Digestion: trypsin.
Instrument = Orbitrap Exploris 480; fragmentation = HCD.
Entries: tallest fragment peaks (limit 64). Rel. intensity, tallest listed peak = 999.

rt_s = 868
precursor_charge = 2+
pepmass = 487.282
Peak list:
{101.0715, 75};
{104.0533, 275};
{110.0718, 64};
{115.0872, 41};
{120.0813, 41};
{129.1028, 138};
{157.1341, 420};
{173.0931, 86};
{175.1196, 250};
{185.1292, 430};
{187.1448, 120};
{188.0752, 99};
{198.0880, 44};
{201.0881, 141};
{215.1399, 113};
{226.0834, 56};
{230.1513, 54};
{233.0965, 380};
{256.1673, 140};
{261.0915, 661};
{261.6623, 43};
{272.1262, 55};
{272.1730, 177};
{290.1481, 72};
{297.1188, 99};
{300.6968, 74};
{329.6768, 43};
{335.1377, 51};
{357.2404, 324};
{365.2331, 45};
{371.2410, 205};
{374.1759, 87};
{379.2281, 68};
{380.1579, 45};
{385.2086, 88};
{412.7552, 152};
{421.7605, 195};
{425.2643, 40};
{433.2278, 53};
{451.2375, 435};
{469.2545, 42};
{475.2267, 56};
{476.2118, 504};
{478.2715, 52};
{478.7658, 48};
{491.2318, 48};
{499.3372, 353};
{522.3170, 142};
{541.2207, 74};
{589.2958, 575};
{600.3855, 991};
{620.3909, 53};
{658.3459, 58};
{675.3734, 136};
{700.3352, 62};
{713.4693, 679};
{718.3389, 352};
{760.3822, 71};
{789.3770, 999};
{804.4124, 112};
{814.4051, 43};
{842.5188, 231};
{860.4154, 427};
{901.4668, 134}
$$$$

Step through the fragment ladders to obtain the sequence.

The precursor has m/z 487.282 and charge 2+, which gives a neutral mass of 972.549 Da.

The y ions, taken from the C-terminus, build up from water plus a proton (19.018):
y1 175.1196: +156.1018 = R
y2 272.1730: +97.0534 = P
y3 371.2410: +99.0680 = V
y4 499.3372: +128.0962 = K
y5 600.3855: +101.0483 = T
y6 713.4693: +113.0838 = L/I
y7 842.5188: +129.0495 = E
Last y -> MH+ (whole peptide): 131.04 = M

From a start of one proton (1.007), the b ions read from the N-terminal end:
b2 261.0915: +260.0842 = a gap consistent with E + M
b3 374.1759: +113.0844 = L/I
b4 475.2267: +101.0508 = T

Peptide: MEITKVPR | calculated mass: 972.543 Da. The mass differences alone cannot distinguish L from I.

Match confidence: 99%
Identified fragments: 104.0533 is imm M; 175.1196 is y1; 187.1448 is internal-IT-28; 215.1399 is internal-IT; 230.1513 is internal-TK; 233.0965 is a2; 261.0915 is b2; 272.1730 is y2; 300.6968 is y5^2; 357.2404 is y6^2; 371.2410 is y3; 374.1759 is b3; 412.7552 is y7-18^2; 421.7605 is y7^2; 475.2267 is b4; 478.2715 is precursor-18^2; 478.7658 is precursor-17^2; 499.3372 is y4; 600.3855 is y5; 713.4693 is y6; 842.5188 is y7